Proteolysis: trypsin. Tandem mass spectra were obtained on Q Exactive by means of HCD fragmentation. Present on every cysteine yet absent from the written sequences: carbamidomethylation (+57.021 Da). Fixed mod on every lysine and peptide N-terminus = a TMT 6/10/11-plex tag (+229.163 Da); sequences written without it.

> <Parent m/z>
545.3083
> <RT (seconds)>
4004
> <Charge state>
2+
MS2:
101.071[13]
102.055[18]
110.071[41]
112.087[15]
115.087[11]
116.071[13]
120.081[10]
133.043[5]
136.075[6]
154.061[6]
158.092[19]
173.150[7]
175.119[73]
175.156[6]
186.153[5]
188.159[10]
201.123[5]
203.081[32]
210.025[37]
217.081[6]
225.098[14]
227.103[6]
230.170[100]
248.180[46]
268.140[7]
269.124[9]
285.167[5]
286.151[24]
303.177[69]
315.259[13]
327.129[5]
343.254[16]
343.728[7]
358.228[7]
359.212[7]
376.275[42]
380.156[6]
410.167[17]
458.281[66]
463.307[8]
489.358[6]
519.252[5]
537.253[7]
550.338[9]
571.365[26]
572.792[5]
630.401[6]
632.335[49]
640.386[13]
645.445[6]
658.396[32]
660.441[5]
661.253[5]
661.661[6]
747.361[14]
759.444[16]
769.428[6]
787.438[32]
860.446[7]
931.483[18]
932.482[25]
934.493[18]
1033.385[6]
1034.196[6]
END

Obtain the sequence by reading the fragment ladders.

At charge 2+, a precursor m/z of 545.3083 gives a neutral mass of 1088.602 Da.

y ladder, starting at 19.018 for water plus a proton, read from the C-terminus:
y1 175.119: +156.101 = R
y2 303.177: +128.058 = Q
y4 519.252: +216.075 = tentatively D + T, or E + S, order unknown
y5 632.335: +113.083 = L/I
y6 747.361: +115.026 = D
The gap from the last y ion to the whole peptide (MH+) is 342.25, which corresponds to L/I with the terminal +229.16

From the N-terminus, the b series, with one proton (1.007) as its origin:
b1 343.254: +342.247 = L/I with the terminal +229.16
b2 458.281: +115.027 = D
b3 571.365: +113.084 = L/I
b4 658.396: +87.031 = S
b5 787.438: +129.042 = E
Gap from the last b ion to MH+ - H2O: 284.16 = tentatively Q + R, order unknown

The matching sequence is LDLSEQR, which has a calculated mass of 1088.603 Da. The masses do not tell L from I, so that choice is not read from the ladders.

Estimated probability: 99%
Ions assigned:
mz,ion
101.071,immonium Q
102.055,immonium E
112.087,immonium R-NH3
158.092,y1-NH3
175.119,y1
201.123,int LS
217.081,int SE
230.170,cleaved tag
285.167,y2-H2O
286.151,y2-NH3
303.177,y2
315.259,a1
343.254,b1
458.281,b2
519.252,y4
571.365,b3
630.401,a4
632.335,y5
640.386,b4-H2O
658.396,b4
747.361,y6
759.444,a5
769.428,b5-H2O
787.438,b5